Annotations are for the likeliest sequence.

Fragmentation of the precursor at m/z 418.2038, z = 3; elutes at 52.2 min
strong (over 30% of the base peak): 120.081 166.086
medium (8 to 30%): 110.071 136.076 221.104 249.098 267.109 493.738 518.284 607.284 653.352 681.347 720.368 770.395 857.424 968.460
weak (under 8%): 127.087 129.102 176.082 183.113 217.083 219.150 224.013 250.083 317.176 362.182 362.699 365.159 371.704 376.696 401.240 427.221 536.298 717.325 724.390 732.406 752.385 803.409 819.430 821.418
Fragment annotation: 166.09 [y1 +F]; 267.11 [b2 +EH]; 536.30 [b4 +IR]; 770.40 [b6 +YA]; 493.74 [b8++ +TD]; 249.10 [b2-H2O]; 362.18 [b3-H2O]; 518.28 [b4-H2O]; 681.35 [b5-H2O]; 752.39 [b6-H2O]; 376.70 [b6-H2O++]; 427.22 [b7-H2O++]; 968.46 [b8-H2O]; 217.08 [int. TD]; 110.07 [Imm-H]; 120.08 [Imm-F]; 136.08 [Imm-Y]
Peptide call: EHIRYATDTF
Match confidence: 99%
Bond coverage: 5 of 9; Protein: COP9 signalosome complex subunit 3 (COPS3, Q9UNS2); Taxon: Homo sapiens; Residues the ladder does not order: E1-H2, I3-R4, Y5-A6, T7-D8

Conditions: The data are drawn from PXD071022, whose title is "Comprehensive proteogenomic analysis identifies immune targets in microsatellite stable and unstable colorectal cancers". The sample is from Homo sapiens. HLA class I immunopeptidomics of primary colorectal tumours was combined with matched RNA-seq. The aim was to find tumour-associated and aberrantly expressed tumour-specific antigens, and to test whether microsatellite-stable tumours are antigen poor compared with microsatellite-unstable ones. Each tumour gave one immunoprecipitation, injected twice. Sample details: material: primary tumor tissue (colon); clinical group: colorectal adenocarcinoma; extract: HLA class I peptides (W6/32 immunoprecipitation). The peptides under study were measured in the absence of a protease digestion step. Run on Orbitrap Ascend.